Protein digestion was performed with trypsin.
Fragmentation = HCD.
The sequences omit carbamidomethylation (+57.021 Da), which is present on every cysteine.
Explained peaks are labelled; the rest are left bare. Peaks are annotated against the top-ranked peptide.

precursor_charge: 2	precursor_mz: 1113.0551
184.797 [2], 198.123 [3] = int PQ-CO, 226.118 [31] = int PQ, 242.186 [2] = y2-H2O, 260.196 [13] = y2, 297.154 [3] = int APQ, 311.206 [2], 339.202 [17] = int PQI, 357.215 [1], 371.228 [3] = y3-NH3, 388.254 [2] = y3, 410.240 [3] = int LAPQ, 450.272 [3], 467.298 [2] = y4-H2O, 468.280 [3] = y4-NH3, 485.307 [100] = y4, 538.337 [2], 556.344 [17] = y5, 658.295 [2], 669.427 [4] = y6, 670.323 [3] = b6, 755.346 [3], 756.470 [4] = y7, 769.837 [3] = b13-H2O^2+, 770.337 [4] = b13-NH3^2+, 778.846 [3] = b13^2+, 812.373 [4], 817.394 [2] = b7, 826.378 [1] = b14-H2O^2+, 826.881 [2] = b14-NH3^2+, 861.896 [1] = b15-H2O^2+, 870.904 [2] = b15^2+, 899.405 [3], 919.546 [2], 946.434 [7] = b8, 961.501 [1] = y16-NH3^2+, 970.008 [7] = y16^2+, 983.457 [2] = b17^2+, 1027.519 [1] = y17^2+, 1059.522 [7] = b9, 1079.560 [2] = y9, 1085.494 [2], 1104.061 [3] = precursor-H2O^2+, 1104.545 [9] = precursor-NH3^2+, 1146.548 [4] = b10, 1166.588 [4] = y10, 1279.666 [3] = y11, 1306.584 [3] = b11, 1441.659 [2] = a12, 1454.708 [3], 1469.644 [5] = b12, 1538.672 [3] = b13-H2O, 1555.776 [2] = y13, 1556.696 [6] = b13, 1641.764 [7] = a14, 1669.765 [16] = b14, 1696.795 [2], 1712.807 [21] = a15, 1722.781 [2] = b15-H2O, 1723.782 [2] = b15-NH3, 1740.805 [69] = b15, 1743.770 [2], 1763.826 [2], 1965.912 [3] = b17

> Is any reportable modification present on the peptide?
No.

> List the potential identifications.
GNDQVRFELSCYSLAPQIK, 0.99

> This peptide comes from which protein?
Argininosuccinate synthase (ASS1, P00966), residues 122 to 140.

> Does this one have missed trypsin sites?
Uncut after R6; total 1.

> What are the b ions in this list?
b6, b7, b8, b9, b10, b11, b12, b13, b14, b15 and b17.